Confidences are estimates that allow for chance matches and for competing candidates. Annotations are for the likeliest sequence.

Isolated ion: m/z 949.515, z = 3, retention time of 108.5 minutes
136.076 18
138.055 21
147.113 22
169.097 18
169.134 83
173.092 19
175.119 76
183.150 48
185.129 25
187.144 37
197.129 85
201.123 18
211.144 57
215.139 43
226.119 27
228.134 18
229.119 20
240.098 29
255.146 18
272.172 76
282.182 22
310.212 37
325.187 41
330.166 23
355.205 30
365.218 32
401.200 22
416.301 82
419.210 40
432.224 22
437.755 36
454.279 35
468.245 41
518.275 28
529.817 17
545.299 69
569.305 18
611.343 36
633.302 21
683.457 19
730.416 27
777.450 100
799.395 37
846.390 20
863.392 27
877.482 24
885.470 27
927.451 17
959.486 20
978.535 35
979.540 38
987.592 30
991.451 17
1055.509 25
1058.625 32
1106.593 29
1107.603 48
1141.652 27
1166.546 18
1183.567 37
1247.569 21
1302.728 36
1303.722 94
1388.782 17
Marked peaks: 175.12 = y1 +R | 272.17 = y2 +P | 419.21 = y3 +M[+15.9949] | 518.28 = y4 +V | 633.30 = y5 +D | 863.39 = y7 +TE | 991.45 = y8 +Q | 1247.57 = y10 +QQ | 211.14 = b2 +IP | 310.21 = b3 +V | 777.45 = b8 | 987.59 = b10 +PI | 1058.63 = b11 +A | 255.15 = y2-NH3 | 401.20 = y3-H2O | 454.28 = y4-CH4SO | 569.31 = y5-CH4SO | 799.40 = y7-CH4SO | 927.45 = y8-CH4SO | 1055.51 = y9-CH4SO | 1183.57 = y10-CH4SO | 1141.65 = b12-H2O | 183.15 = a2 | 282.18 = int(PIA) | 330.17 = int(TID) | 468.25 = int(PVPSS) | 611.34 = int(PIATID)
Sequence: IPVPSSPVPIATIDLVQQQTEDVM[+15.9949]PR (confident)
Calculated mass: 2845.4895 Da
Backbone bonds with an ion: 13 of 25
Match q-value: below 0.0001
From protein: Major facilitator superfamily associated domain-containing protein (MFSD6, A0ABI7ZG07)
Order taken from the database: I1-P2, P4-V8, P9-I10, T12-V16, T20-E21

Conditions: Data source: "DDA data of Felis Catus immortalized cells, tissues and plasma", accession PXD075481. Organism(s): Felis catus. Sample details: material: brain tissue; health: healthy. Proteolytic enzyme: trypsin. Fragmentation by HCD; spectra measured on Q Exactive HF.